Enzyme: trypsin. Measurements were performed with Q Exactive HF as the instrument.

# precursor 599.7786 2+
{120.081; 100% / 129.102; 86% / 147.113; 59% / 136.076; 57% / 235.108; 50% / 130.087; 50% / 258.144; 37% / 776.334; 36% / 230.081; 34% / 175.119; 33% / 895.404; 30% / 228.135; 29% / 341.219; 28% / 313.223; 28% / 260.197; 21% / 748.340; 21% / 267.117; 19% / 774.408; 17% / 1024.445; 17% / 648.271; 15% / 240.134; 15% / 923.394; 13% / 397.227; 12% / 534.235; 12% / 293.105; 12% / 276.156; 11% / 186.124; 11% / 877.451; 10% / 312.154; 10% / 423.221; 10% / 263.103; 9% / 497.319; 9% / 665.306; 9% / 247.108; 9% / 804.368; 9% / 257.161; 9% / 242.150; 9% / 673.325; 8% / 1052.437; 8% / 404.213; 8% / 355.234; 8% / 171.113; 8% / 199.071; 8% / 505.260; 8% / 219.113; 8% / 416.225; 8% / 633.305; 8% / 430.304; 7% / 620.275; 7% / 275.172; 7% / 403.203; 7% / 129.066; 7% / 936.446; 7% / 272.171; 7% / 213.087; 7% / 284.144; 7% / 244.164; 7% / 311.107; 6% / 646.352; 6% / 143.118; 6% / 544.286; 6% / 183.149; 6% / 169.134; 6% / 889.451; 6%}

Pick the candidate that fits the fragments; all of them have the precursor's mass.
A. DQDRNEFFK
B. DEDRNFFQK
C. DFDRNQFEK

C - DFDRNQFEK.

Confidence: 99%
Fragment matches: 120.081 immonium F | 129.102 y1-18 | 130.087 y1-17 | 147.113 y1 | 235.108 a2 | 258.144 y2-18 | 263.103 b2 | 276.156 y2 | 423.221 y3 | 534.235 b4 | 620.275 a5 | 648.271 b5 | 748.340 a6 | 776.334 b6 | 895.404 a7 | 923.394 b7 | 936.446 y7 | 1024.445 a8 | 1052.437 b8